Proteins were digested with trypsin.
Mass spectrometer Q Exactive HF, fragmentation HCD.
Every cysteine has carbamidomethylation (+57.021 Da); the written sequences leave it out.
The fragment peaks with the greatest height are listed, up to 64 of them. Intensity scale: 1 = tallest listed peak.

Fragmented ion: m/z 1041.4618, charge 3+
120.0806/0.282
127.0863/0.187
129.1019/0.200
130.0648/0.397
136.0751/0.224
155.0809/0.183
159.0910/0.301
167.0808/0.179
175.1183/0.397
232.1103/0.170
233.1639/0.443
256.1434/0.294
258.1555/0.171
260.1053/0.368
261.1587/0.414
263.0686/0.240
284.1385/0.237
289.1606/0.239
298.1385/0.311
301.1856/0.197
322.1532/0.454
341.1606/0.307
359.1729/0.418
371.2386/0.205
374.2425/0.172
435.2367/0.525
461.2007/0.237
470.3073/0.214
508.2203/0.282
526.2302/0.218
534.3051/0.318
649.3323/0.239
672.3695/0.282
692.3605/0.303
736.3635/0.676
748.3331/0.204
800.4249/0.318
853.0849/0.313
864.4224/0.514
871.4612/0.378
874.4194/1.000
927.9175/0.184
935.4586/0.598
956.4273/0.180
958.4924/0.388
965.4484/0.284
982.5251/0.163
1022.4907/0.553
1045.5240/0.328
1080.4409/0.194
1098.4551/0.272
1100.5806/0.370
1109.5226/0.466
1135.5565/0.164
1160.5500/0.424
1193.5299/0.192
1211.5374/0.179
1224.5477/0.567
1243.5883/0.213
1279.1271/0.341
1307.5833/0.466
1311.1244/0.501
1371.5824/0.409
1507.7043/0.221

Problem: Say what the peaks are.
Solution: 175.1183 = y1, 322.1532 = y2, 435.2367 = y3, 534.3051 = y4, 649.3323 = y5, 736.3635 = y6, 864.4224 = y7, 935.4586 = y8, 1022.4907 = y9, 1109.5226 = y10, 1224.5477 = y11, 1371.5824 = y12, 927.9175 = y16^2, 956.4273 = y17^2, 260.1053 = b2, 359.1729 = b3, 1098.4551 = b10, 1211.5374 = b11, 258.1555 = y2-CH4SO, 371.2386 = y3-CH4SO, 470.3073 = y4-CH4SO, 672.3695 = y6-CH4SO, 800.4249 = y7-CH4SO, 871.4612 = y8-CH4SO, 958.4924 = y9-CH4SO, 1045.5240 = y10-CH4SO, 1160.5500 = y11-CH4SO, 1307.5833 = y12-CH4SO, 1507.7043 = y14-CH4SO, 341.1606 = b3-H2O, 748.3331 = b7-NH3, 1080.4409 = b10-H2O, 1193.5299 = b11-H2O, 232.1103 = a2, 127.0863 = int GP-CO, 155.0809 = int GP, 256.1434 = int PW-CO, 263.0686 = int M[+15.9949]D, 284.1385 = int PW, 120.0806 = immonium F, 159.0910 = immonium W

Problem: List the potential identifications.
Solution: QMVTTFGMSDIGPWSLM[+15.9949]DSSAQSDVIM[+15.9949]R, probable

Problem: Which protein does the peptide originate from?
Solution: ATP-dependent zinc metalloprotease FTSH 2, chloroplastic (FTSH2, O80860, Arabidopsis thaliana), residues 576 to 603; number of other genes with the same peptide: 3.

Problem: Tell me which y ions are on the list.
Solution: y1, y2, y3, y4, y5, y6, y7, y8, y9, y10, y11, y12, y16 and y17.